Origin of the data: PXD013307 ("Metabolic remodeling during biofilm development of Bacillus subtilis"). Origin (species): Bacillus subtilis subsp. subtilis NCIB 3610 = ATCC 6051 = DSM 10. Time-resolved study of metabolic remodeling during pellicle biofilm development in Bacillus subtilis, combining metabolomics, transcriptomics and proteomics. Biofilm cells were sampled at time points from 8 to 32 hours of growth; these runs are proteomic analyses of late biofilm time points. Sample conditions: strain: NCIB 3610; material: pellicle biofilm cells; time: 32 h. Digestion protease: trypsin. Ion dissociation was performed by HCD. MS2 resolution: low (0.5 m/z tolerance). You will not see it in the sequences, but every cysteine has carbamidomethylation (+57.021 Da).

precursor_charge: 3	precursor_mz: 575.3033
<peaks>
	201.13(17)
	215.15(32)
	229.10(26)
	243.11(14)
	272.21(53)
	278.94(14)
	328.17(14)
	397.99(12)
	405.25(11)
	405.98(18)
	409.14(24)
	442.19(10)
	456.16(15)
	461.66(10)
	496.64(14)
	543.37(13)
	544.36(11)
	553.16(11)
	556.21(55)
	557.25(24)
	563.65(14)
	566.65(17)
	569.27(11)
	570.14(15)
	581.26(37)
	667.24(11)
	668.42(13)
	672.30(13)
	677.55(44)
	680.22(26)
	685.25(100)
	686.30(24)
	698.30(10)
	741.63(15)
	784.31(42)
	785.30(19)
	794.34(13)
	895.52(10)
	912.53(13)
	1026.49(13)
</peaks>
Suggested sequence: EIKPMVNQVEFHPR (prob. 0.99)
PTMs: none | Error: +0.3 ppm | Share of listed intensity explained: 72% | Cleavages seen: 10 of 13 | Source protein: Glyoxal reductase (yvgN, O32210) | Protein's organism: Bacillus subtilis | Neutral mass: 1722.888 Da | Cleavage: one end was not made by the enzyme | Stretches of unproven order: E1-I2, P4-M5, P13-R14
Marked peaks:
y5 685.25
y4 556.21
y2 272.21
y11²⁺ 677.55
y6 784.31
b5-H2O 581.26
a2 215.15
b6-H2O 680.22
y5+i 686.30
y4+i 557.25
y3 409.14
y6+i 785.30
y12²⁺ 741.63
y9²⁺ 563.65
b2 243.11
y8 1026.49
b7-H2O 794.34
y7 912.53
y11-H2O²⁺ 668.42
y5-H2O 667.24
p-H2O³⁺ 569.27
b8-H2O²⁺ 461.66
b6 698.30